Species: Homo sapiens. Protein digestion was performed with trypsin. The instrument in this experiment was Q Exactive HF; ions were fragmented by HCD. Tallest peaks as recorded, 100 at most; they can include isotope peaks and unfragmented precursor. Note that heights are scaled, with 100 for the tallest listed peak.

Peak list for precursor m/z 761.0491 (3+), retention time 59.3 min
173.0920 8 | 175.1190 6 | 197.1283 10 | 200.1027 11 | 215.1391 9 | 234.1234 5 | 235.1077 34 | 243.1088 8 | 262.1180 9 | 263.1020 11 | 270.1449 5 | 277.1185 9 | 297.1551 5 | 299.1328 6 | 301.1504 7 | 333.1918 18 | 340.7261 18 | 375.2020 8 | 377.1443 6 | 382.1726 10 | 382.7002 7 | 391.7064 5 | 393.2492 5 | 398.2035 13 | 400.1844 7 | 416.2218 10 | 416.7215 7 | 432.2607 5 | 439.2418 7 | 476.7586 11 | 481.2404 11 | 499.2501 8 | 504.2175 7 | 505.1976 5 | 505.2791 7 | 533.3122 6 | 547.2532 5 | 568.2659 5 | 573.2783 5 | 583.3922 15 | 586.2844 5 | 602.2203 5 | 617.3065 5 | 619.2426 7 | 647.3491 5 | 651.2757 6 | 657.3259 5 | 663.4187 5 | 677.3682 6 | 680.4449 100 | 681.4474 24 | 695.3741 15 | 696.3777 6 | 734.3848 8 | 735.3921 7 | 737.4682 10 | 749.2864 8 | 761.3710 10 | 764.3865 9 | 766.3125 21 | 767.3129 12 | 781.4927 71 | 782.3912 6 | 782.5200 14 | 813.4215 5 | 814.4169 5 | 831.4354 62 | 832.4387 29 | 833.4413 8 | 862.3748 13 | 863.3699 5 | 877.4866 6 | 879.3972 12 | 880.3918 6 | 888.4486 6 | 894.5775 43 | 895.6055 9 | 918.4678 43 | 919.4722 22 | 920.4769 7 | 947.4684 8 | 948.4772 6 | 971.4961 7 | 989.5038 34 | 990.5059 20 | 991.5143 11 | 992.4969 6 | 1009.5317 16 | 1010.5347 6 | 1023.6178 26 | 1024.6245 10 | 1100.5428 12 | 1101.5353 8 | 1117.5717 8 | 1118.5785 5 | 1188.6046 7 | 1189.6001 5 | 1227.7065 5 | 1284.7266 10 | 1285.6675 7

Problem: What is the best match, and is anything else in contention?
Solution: DFNQNFILTAQASPSNTVWK
Confidence: 99%
Other contenders: none in contention

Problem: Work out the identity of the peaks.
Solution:
235.1077  a_2+
263.1020  b_2+
299.1328  internal PSN
301.1504  internal TAQ
333.1918  y_2+
375.2020  internal NFI
377.1443  b_3+
400.1844  internal PSNT
416.2218  y_7++
416.7215  y_7++ 13C
432.2607  y_3+
499.2501  internal PSNTV
504.2175  internal FNQN
505.1976  b_4+
533.3122  y_4+
586.2844  y_11-NH3++
602.2203  b_5-NH3+
619.2426  b_5+
647.3491  y_5+
734.3848  y_6+
735.3921  y_6+ 13C
749.2864  b_6-NH3+
766.3125  b_6+
767.3129  b_6+ 13C
813.4215  y_7-H2O+
814.4169  y_7-NH3+
831.4354  y_7+
832.4387  y_7+ 13C
833.4413  y_7+ 13C2
862.3748  b_7-NH3+
879.3972  b_7+
918.4678  y_8+
919.4722  y_8+ 13C
920.4769  y_8+ 13C2
971.4961  y_9-H2O+
989.5038  y_9+
990.5059  y_9+ 13C
991.5143  y_9+ 13C2
992.4969  b_8+
1100.5428  y_10-NH3+
1117.5717  y_10+
1118.5785  y_10+ 13C
1188.6046  y_11+
1189.6001  y_11+ 13C

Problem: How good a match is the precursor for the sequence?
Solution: The computed m/z is 761.0464; the error is therefore +3.5 ppm.

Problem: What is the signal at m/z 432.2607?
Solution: mz=432.2607; ion=y_3+; description=the last 3 residues (VWK), charge 1+